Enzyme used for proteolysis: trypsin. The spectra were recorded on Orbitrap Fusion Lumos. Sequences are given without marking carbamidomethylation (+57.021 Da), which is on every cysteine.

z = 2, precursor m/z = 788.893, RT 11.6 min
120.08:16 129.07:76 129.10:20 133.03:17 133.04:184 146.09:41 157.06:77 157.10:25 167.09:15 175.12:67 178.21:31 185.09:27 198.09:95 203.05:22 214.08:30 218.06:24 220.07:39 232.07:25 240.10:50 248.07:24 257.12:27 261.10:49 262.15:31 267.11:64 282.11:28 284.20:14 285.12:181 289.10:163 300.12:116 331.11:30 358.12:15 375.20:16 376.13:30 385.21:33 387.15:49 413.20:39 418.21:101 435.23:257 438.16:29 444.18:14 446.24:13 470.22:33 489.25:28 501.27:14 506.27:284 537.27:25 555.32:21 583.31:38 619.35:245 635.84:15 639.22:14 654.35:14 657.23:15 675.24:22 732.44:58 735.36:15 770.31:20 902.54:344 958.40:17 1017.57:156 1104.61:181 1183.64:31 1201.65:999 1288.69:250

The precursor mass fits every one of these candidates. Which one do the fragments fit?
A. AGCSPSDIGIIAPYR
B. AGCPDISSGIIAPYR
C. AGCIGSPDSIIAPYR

AGCSPSDIGIIAPYR, option A. Matching b and y ions: 14 for A, 8 for B and 8 for C.

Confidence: 99%
Peak annotations:
| m/z | ion |
|---|---|
| 175.12 | y1 |
| 435.23 | y3 |
| 506.27 | y4 |
| 619.35 | y5 |
| 732.44 | y6 |
| 902.54 | y8 |
| 1017.57 | y9 |
| 1104.61 | y10 |
| 1201.65 | y11 |
| 1288.69 | y12 |
| 129.07 | b2 |
| 289.10 | b3 |
| 376.13 | b4 |
| 675.24 | b7 |
| 418.21 | y3-NH3 |
| 489.25 | y4-NH3 |
| 1183.64 | y11-H2O |
| 635.84 | y12-H2O^2+ |
| 358.12 | b4-H2O |
| 657.23 | b7-H2O |
| 770.31 | b8-H2O |
| 261.10 | a3 |
| 157.10 | SP-CO internal |
| 185.09 | SP internal |
| 218.06 | GC internal |
| 220.07 | CS-CO internal |
| 248.07 | CS internal |
| 282.11 | PSD-H2O internal |
| 284.20 | IGI internal |
| 300.12 | PSD internal |
| 387.15 | SPSD internal |
| 413.20 | PSDI internal |
| 470.22 | PSDIG internal |
| 583.31 | PSDIGI internal |
| 133.04 | immonium C(cam) |